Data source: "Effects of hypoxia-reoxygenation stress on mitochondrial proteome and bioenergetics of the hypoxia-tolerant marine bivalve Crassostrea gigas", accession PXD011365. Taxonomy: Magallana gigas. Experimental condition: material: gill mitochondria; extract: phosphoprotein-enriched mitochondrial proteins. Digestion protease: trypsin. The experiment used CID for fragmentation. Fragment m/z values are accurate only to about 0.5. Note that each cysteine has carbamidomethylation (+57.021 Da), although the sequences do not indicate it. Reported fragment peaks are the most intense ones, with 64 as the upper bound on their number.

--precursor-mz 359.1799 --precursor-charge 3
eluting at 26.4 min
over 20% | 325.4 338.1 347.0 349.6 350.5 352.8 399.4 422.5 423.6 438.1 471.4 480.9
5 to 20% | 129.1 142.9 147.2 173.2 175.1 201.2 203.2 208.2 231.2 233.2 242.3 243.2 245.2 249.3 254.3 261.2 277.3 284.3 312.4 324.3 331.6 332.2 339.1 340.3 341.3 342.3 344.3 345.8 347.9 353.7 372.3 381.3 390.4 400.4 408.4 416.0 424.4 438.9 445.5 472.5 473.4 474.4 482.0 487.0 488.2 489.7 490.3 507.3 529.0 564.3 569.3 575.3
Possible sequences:
1. PYVM(ox)GIDHK (confidence 95%)
Calculated mass: 1074.5168 Da
Explained intensity: 17%
Bond coverage: 6 of 8
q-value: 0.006
Precursor neutral mass: 1074.518 Da
Explained peaks: {"y1-18": 129.1, "y1": 147.2, "a2": 233.2, "b2": 261.2, "y2": 284.3, "a3": 332.2, "y3 or y7-18^2+": 399.4, "y7^2+": 408.4, "y8^2+": 489.7, "b4": 507.3, "b5": 564.3, "y5": 569.3}